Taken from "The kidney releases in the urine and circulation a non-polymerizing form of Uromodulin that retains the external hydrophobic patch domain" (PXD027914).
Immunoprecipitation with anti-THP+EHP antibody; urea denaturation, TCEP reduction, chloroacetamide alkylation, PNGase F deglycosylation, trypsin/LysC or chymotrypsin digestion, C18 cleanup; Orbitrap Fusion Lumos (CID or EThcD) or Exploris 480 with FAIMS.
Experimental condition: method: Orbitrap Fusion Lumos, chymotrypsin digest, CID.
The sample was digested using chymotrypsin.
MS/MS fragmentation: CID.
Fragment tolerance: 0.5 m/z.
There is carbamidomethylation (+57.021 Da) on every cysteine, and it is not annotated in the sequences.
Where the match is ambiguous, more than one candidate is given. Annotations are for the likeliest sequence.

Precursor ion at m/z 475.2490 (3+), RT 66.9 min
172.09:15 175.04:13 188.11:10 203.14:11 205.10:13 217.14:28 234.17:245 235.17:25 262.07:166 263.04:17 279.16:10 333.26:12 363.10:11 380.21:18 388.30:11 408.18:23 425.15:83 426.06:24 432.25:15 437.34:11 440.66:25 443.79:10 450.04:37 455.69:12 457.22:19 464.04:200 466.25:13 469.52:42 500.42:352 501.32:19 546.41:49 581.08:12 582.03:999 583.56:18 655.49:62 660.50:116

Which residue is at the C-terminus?
Tryptophan (W).

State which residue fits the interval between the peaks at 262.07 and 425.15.
The interval measures 163.08 and matches tyrosine (Y), residue mass 163.06.

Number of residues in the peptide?
It contains 11 residues.

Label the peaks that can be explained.
234.17,a2
262.07,b2
408.18,b3-NH3
425.15,b3
426.06,b3 isotope
469.52,p-H2O 3+
500.42,y8 2+
582.03,y9 2+
655.49,y10 2+

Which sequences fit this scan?
NFYPKDINVKW
Reliability: 0.99

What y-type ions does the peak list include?
y8, y9 and y10.

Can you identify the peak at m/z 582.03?
Identity of m/z 582.03: y9 2+ - the last 9 residues (YPKDINVKW), charge 2+.